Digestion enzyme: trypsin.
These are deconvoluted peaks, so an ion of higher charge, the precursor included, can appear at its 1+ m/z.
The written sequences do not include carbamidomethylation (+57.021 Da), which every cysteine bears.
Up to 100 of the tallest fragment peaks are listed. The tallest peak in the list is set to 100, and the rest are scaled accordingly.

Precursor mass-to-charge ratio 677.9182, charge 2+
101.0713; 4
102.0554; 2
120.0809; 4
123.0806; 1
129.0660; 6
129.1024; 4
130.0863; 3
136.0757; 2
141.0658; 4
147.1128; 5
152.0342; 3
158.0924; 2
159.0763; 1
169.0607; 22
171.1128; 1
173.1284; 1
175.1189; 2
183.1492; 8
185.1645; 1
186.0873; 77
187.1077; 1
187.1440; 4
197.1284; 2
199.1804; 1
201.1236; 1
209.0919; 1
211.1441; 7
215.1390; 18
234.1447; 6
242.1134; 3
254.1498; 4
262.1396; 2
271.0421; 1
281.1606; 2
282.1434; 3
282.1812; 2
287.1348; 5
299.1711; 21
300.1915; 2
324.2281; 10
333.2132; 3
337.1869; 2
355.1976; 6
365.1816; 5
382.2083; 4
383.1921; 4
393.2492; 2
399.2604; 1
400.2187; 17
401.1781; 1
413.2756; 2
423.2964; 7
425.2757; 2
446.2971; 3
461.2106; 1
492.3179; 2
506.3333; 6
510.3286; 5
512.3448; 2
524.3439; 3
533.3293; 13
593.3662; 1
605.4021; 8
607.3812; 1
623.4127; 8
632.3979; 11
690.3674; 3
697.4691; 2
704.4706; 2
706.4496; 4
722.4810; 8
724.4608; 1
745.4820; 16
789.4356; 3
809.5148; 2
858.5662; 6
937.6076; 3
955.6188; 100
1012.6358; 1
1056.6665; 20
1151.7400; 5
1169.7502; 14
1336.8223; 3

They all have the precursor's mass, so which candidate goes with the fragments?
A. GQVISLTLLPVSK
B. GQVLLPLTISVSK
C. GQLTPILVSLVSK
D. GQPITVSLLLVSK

Selected: C, GQLTPILVSLVSK.

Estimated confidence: high
Peak assignments: 101.0713 (imm. Q); 129.1024 (y1-H2O); 130.0863 (y1-NH3); 147.1128 (y1); 158.0924 (a2); 169.0607 (b2-NH3); 173.1284 (int. SL-CO); 183.1492 (int. PI-CO); 186.0873 (b2); 187.1077 (int. VS); 187.1440 (int. LT-CO); 197.1284 (int. LT-H2O); 201.1236 (int. SL); 211.1441 (int. PI); 215.1390 (int. LT); 234.1447 (y2); 281.1606 (b3-H2O); 282.1434 (b3-NH3); 282.1812 (int. LVS-H2O); 299.1711 (b3); 300.1915 (int. LVS); 324.2281 (int. PIL); 333.2132 (y3); 382.2083 (b4-H2O); 383.1921 (b4-NH3); 399.2604 (int. VSLV); 400.2187 (b4); 413.2756 (int. ILVS); 423.2964 (int. PILV); 425.2757 (int. LTPI); 446.2971 (y4); 510.3286 (int. PILVS); 533.3293 (y5); 623.4127 (int. PILVSL); 632.3979 (y6); 745.4820 (y7); 858.5662 (y8); 937.6076 (y9-H2O); 955.6188 (y9); 1056.6665 (y10); 1151.7400 (y11-H2O); 1169.7502 (y11)